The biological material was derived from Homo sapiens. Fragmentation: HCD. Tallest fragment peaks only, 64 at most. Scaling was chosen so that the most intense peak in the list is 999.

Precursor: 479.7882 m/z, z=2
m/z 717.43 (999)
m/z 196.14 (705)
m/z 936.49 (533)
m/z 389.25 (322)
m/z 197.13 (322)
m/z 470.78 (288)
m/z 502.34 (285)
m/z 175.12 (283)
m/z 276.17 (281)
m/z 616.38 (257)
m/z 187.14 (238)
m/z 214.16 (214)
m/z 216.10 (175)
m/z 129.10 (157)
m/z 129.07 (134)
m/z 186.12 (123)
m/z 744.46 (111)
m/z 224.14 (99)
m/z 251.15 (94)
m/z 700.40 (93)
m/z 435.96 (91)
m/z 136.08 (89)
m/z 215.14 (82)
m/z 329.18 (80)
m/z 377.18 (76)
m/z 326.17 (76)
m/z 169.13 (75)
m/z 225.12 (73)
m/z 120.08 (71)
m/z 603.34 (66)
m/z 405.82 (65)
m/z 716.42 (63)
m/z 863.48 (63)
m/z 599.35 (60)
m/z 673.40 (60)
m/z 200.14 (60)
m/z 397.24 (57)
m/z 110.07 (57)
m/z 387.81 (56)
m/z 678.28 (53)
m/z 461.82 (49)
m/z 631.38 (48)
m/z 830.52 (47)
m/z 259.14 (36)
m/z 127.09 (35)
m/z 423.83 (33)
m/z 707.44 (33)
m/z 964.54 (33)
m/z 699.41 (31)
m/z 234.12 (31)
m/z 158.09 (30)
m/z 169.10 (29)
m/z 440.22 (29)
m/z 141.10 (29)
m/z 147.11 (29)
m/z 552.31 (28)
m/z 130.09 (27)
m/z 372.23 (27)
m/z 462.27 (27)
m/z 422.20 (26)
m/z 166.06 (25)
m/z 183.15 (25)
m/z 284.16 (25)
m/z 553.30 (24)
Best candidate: QITNLLTR (0.99)
Molecular formula: C41H75N13O13 | Precursor error: +1.2 ppm | Explained intensity: 56% | From protein: DNA polymerase subunit gamma-1 (POLG, P54098) | Precursor neutral mass: 957.562 Da | Order taken from the database: Q1-I2
Annotated peaks:
717.43: y6
389.25: y3
197.13: int. IT-H2O
470.78: parent-H2O 2+
502.34: y4
175.12: y1
276.17: y2
616.38: y5
187.14: int. IT-CO
214.16: a2
216.10: int. TN
224.14: b2-H2O
700.40: y6-NH3
215.14: int. IT
329.18: int. ITN
326.17: b3-NH3
225.12: b2-NH3
599.35: y5-NH3
259.14: y2-NH3
699.41: y6-H2O
158.09: y1-NH3
440.22: b4-NH3
552.31: b5-H2O
372.23: y3-NH3
553.30: b5-NH3